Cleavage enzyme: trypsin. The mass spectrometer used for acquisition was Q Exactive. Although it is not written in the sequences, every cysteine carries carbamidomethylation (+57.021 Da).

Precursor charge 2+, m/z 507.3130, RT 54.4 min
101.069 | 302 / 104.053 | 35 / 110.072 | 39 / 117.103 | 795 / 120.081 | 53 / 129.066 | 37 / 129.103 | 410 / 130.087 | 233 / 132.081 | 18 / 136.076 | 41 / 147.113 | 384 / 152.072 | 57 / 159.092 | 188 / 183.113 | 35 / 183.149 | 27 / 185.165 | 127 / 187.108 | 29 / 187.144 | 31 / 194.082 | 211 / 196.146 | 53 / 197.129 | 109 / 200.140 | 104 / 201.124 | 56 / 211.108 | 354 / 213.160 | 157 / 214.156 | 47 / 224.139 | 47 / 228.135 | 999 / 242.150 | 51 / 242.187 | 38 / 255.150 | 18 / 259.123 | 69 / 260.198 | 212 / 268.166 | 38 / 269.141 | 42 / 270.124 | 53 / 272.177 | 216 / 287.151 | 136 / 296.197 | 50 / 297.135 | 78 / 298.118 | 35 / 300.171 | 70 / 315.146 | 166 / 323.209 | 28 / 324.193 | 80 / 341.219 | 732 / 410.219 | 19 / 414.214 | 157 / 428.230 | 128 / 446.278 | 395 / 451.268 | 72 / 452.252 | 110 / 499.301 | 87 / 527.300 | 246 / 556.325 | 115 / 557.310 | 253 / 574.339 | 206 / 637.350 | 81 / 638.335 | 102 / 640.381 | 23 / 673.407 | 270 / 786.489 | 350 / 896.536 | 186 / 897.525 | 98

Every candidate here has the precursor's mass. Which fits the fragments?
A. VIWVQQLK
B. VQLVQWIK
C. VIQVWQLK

B (VQLVQWIK). Looking at matched b and y ions, we get 3 for A, 8 for B and 6 for C.

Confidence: 99%
Fragment assignments: 147.113 y1 | 260.198 y2 | 446.278 y3 | 574.339 y4 | 673.407 y5 | 786.489 y6 | 228.135 b2 | 341.219 b3 | 129.103 y1-18 | 130.087 y1-17 | 242.187 y2-18 | 556.325 y4-18 | 557.310 y4-17 | 897.525 y7-17 | 211.108 b2-17 | 323.209 b3-18 | 324.193 b3-17 | 200.140 a2 | 185.165 int(LV-28) | 213.160 int(LV) | 214.156 int(QL-28) | 242.150 int(QL) | 272.177 int(WI-28) | 287.151 int(QW-28) | 300.171 int(WI) | 315.146 int(QW) | 414.214 int(VQW) | 428.230 int(QWI) | 527.300 int(LVQW) | 159.092 imm(W)